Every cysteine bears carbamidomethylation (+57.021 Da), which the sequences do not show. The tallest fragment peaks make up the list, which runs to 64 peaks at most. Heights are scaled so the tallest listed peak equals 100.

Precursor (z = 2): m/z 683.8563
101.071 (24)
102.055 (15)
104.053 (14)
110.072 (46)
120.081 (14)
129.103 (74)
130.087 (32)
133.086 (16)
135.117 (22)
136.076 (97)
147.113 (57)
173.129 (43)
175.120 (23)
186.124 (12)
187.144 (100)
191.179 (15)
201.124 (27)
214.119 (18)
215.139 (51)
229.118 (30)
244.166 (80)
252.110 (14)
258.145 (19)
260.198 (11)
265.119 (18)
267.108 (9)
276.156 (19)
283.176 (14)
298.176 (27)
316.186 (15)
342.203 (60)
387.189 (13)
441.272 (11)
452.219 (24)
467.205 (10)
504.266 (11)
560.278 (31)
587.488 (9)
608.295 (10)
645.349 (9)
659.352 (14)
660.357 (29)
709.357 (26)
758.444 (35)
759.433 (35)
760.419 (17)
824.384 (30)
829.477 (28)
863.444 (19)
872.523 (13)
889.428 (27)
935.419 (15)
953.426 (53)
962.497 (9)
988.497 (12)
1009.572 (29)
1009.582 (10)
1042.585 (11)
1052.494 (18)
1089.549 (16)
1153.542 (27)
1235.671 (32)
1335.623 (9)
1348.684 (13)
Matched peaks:
- y1 +K, 147.113
- y2 +E, 276.156
- y4 +VE, 504.266
- y6 +GV, 660.357
- y7 +V, 759.433
- y8 +L, 872.523
- y9 +H, 1009.572
- y11 +PE, 1235.671
- b5, 608.295
- b8 +VGV, 863.444
- b9 +V, 962.497
- y1-H2O, 129.103
- y1-NH3, 130.087
- y2-H2O, 258.145
- y3-H2O, 387.189
- imm E, 102.055
- imm M, 104.053
- imm H, 110.072
Candidate: MPEHLVGVVEEK - 99%
Modified residues: none
Precursor error: +1.3 ppm
Bond coverage: 9 of 11
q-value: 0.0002
Protein: CAAX prenyl protease (Tb09.211.0680, Q38E89)
Position in protein: 40-51
Measured neutral mass: 1365.698 Da
Order not fixed by the main ion series: P2-E3, G7-V8

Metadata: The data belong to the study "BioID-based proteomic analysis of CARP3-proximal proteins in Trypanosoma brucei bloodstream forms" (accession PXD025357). The sample derives from Trypanosoma brucei. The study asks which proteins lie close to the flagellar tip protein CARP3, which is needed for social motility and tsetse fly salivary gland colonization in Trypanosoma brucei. The sample was digested using trypsin. The mass spectrometer used for acquisition was Q Exactive. Multiply charged fragments may be listed at their singly charged m/z, since the data were charge-deconvoluted.